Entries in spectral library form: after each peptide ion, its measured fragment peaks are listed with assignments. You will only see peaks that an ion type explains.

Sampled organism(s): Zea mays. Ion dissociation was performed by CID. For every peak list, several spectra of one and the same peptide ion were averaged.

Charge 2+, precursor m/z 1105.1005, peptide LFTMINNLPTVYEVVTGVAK
362.201 19 b3
374.233 11 y4
475.228 13 b4-H2O
475.281 22 y5
574.347 16 y6
578.328 15 a5
588.313 10 b5-H2O
606.323 36 b5
673.414 14 y7
703.345 10 b6-NH3
720.366 24 b6
802.454 13 y8
816.400 8 b7-H2O
817.383 27 b7-NH3
834.405 39 b7
919.493 11 a8
929.478 17 b8-H2O
930.464 51 b8-NH3
947.490 100 b8
965.514 33 y9
975.013 13 y18²⁺
1096.082 11 prec-H2O²⁺
1096.575 29 prec-NH3²⁺
1262.683 79 y12
1375.768 10 y13
ID confidence: firm, 99%

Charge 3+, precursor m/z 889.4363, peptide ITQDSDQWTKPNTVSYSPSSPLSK
325.177 37 b3-H2O
444.277 21 y4
527.242 34 b5-H2O
545.247 20 b5
660.266 25 b6
715.390 100 y7
732.360 71 y14²⁺
749.841 32 b13-NH3²⁺
788.330 63 b7
798.872 63 b14-H2O²⁺
802.418 65 y8
807.882 61 b14²⁺
818.054 22 y22³⁺
818.382 60 y22³⁺ iso1
842.388 32 b15-H2O²⁺
883.754 54 prec-NH3³⁺
923.932 24 b16-H2O²⁺
965.478 52 y9
967.937 35 b17-NH3²⁺
974.419 28 b8
976.443 43 b17²⁺
976.944 59 b17²⁺ iso1
1052.513 78 y10
1075.462 32 b9
1105.021 24 y20²⁺
1105.537 18 y20²⁺ iso1
1162.539 80 y21²⁺
1226.567 19 y22²⁺
1227.073 44 y22²⁺ iso1
1277.103 25 y23²⁺
ID confidence: firm, 99%

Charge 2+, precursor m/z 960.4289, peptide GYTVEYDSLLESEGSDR
322.134 32 b3
403.191 38 b4-H2O
421.200 33 b4
434.192 28 y4
522.249 16 a5
532.232 32 b5-H2O
550.241 52 b5
563.231 22 y5
650.265 86 y6
695.294 24 b6-H2O
713.303 30 b6
779.305 100 y7
828.335 26 b7
850.377 24 y15²⁺
892.388 93 y8
915.358 14 b8
951.417 43 prec-H2O²⁺
1005.469 28 y9
1010.433 17 b9-H2O
1028.445 26 b9
1092.503 41 y10
1141.527 17 b10
1207.532 51 y11
1370.589 36 y12
1499.645 19 y13
ID confidence: firm, 99%